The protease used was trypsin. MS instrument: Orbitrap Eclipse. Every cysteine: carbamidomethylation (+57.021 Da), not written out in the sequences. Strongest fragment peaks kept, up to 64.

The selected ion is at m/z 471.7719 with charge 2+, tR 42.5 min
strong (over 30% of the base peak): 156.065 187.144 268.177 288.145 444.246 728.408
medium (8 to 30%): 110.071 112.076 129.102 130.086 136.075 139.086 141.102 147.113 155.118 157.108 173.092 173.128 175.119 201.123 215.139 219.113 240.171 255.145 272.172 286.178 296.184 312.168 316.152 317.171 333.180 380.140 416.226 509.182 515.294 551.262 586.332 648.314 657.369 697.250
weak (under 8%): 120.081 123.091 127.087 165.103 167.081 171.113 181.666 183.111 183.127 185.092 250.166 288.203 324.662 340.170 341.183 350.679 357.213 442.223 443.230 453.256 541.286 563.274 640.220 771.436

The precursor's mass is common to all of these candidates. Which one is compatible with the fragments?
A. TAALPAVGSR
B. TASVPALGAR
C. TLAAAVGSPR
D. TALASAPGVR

Choice C, TLAAAVGSPR.

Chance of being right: 0.99
Fragment assignments: [(175.119, "y1"), (272.172, "y2"), (416.226, "y4"), (515.294, "y5"), (586.332, "y6"), (657.369, "y7"), (728.408, "y8"), (215.139, "b2"), (286.178, "b3"), (357.213, "b4"), (157.108, "y1-H2O"), (255.145, "y2-NH3"), (187.144, "a2"), (341.183, "internal-VGSP")]